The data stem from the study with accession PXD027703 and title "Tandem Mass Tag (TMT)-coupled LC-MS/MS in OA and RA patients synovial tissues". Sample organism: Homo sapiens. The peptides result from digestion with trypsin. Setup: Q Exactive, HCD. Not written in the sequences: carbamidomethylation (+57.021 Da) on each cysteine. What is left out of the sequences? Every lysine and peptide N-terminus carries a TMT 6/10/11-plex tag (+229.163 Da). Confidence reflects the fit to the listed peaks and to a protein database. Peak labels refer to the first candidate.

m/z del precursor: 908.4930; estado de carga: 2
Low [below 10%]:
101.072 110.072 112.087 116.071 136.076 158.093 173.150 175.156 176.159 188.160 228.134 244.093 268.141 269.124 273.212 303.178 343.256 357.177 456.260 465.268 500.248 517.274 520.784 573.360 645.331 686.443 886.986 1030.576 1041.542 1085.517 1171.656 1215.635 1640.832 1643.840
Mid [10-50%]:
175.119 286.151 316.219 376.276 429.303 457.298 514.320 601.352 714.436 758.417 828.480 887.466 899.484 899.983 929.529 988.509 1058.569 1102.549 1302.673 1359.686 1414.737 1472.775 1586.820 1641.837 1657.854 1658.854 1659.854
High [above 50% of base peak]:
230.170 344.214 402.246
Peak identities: 101.072 [immonium Q], 112.087 [immonium R-NH3], 158.093 [y1-NH3], 175.119 [y1], 228.134 [internal IN], 230.170 [tag ion], 244.093 [internal QD], 286.151 [y2-NH3], 303.178 [y2], 316.219 [a1], 344.214 [b1], 357.177 [internal LQD], 402.246 [y3], 429.303 [a2], 457.298 [b2], 500.248 [y4-NH3], 514.320 [b3], 517.274 [y4], 573.360 [a4], 601.352 [b4], 645.331 [y5], 686.443 [a5], 714.436 [b5], 758.417 [y6], 828.480 [b6], 887.466 [y7], 899.484 [precursor-H2O++], 899.983 [precursor-NH3++], 929.529 [b7], 988.509 [y8], 1030.576 [a8], 1041.542 [b8-NH3], 1058.569 [b8], 1085.517 [y9-NH3], 1102.549 [y9], 1171.656 [b9], 1215.635 [y10], 1302.673 [y11], 1359.686 [y12], 1414.737 [b11], 1472.775 [y13]
Candidate sequences:
  NLGSINTELQDVQR, high, 99%
Modifications: only the fixed ones; Molecular formula: C73[13C]4H131N22[15N]O27; Calculated monoisotopic mass: 1814.9689 Da; Explained intensity: 76%; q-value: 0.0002; Source protein: Vesicle-trafficking protein SEC22b (SEC22B, O75396); Organism: Homo sapiens